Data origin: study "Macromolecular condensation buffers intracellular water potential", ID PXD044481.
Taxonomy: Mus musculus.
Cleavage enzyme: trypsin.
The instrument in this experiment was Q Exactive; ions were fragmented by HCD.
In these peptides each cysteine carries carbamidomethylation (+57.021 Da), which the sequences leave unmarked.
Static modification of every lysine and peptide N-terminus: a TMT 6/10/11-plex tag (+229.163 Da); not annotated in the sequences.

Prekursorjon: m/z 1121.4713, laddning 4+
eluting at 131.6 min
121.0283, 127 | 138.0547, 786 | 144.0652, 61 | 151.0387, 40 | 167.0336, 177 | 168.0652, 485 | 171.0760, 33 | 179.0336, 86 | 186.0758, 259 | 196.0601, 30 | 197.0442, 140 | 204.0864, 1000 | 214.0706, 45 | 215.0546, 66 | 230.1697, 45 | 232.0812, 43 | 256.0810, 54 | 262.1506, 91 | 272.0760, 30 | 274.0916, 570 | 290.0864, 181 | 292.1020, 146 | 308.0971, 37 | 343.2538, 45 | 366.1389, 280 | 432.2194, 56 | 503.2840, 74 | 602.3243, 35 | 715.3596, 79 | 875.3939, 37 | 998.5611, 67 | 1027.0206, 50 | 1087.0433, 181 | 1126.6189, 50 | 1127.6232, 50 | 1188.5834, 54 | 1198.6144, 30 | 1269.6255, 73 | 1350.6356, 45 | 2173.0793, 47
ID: LCPDCPLLAPLN(HexNAc4Hex5NeuAc2NeuGc1)DSR as its M+1 isotope [0.90]
Calculated monoisotopic mass: 4480.8592 Da | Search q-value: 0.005 | Protein match: Alpha-2-HS-glycoprotein (AHSG, P12763) | Protein positions: 145-159 | Neutral mass: 4481.856 Da (M+1 peak) | Order not fixed by the main ion series: P3-D4, A9-D13, S14-R15
Identified fragments:
262.1506: y2 +SR
998.5611: y9
343.2538: b1 +L
503.2840: b2 +C
715.3596: b4 +PD
875.3939: b5 +C
1198.6144: b8 +PLL
138.0547: oxonium HexNAc fragment
144.0652: oxonium HexNAc fragment
168.0652: oxonium HexNAc-2H2O
186.0758: oxonium HexNAc-H2O
204.0864: oxonium HexNAc
274.0916: oxonium NeuAc-H2O
290.0864: oxonium NeuGc-H2O
292.1020: oxonium NeuAc
308.0971: oxonium NeuGc
366.1389: oxonium HexHexNAc
1087.0433: Y1^2
1188.5834: Y2^2
1350.6356: Y4^2
2173.0793: Y1
230.1697: whole tag